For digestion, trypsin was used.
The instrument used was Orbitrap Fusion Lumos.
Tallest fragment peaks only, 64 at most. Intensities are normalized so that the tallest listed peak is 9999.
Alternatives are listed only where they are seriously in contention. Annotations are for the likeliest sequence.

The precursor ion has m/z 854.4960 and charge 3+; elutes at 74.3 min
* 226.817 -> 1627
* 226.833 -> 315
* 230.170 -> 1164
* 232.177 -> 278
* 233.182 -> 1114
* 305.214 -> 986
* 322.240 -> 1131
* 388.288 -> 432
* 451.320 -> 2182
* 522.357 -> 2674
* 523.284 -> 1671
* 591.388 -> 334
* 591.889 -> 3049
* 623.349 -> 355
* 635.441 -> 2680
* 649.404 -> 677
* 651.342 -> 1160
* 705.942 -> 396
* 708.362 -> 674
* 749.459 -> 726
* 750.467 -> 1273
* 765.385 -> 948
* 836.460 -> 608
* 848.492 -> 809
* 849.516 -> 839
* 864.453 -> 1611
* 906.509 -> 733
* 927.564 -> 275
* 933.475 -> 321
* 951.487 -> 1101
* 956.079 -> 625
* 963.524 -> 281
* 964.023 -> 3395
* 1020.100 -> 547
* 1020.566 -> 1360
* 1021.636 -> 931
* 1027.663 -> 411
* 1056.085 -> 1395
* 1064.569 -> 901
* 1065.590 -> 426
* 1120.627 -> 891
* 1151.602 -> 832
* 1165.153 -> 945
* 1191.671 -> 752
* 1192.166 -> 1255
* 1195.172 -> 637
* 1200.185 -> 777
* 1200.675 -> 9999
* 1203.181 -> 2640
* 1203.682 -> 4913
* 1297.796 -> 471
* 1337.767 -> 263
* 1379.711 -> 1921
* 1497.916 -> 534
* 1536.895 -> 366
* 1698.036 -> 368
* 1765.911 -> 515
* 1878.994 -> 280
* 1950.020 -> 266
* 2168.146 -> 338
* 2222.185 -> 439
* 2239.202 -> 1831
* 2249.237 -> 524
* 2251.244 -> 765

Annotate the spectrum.
451.320	y1+ +K[TMTpro]
522.357	y2+ +A
635.441	y3+ +I
750.467	y4+ +D
591.889	y5++ +K[TMTpro]
1297.796	y6+ +D
649.404	y6++
705.942	y7++ +L
1497.916	y8+ +S
749.459	y8++
1698.036	y10+ +SL
849.516	y10++
927.564	y12++ +GV
956.079	y13++ +G
1020.100	y14++ +Q
523.284	b1+ +[TMTpro]-W[Dioxidation]
651.342	b2+ +Q
708.362	b3+ +G
765.385	b4+ +G
864.453	b5+ +V
951.487	b6+ +S
1064.569	b7+ +L
1151.602	b8+ +S
1379.711	b10+ +LD
906.509	b11++ +K[TMTpro]
964.023	b12++ +D
1020.566	b13++ +I
1056.085	b14++ +A
933.475	b6-H2O+
623.349	a2+
836.460	a5+
848.492	precursor-H2O+++
305.214	cleaved tag

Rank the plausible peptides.
[TMTpro]-W[Dioxidation]QGGVSLSLDK[TMTpro]DIAK[TMTpro], probability 0.90

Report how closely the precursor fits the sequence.
The calculated m/z comes out at 854.4967, for an error of -0.8 ppm.